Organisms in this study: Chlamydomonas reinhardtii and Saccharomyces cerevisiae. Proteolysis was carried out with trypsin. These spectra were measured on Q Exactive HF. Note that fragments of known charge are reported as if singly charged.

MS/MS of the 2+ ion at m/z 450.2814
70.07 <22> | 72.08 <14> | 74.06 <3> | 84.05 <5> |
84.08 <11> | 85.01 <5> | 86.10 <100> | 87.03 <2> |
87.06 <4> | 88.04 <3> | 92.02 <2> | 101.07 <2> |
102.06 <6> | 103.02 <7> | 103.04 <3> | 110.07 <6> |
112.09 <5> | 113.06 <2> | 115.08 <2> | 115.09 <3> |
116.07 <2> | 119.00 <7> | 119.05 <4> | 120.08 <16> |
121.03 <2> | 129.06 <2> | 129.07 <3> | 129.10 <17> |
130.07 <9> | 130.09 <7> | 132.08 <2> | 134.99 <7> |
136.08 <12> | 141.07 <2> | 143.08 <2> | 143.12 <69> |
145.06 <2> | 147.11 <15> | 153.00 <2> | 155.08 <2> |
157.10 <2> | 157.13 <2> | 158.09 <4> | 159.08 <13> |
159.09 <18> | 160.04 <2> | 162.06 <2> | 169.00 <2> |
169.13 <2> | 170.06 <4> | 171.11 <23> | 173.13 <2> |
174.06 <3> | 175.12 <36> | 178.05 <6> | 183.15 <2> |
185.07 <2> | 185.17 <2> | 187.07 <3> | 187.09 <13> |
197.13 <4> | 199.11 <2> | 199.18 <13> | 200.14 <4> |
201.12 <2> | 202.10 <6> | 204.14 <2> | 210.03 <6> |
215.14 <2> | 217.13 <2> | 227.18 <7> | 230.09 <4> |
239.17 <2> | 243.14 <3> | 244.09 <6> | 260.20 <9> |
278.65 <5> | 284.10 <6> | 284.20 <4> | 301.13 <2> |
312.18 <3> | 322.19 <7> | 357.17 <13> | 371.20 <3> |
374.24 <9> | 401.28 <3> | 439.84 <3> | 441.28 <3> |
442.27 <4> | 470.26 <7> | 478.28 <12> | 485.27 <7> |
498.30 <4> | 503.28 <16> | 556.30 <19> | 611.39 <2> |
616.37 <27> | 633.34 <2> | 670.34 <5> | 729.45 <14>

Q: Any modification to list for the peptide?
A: No, none.

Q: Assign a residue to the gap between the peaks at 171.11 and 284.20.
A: The residue matching the gap of 113.09 is leucine or isoleucine (L/I), residue mass 113.08.

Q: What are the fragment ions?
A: 84.05 immonium E-H2O, 84.08 immonium K-NH3, 86.10 immonium L/I, 87.06 immonium N, 102.06 immonium E, 129.10 y1-H2O, 130.09 y1-NH3, 143.12 a2, 147.11 y1, 171.11 b2, 260.20 y2, 284.20 b3, 357.17 internal LEN, 374.24 y3, 441.28 prec-H2O^2, 470.26 internal LLEN, 485.27 y4-H2O, 503.28 y4, 616.37 y5, 729.45 y6

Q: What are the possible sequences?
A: GLLLENIK, probability 0.99

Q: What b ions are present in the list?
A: b2 and b3.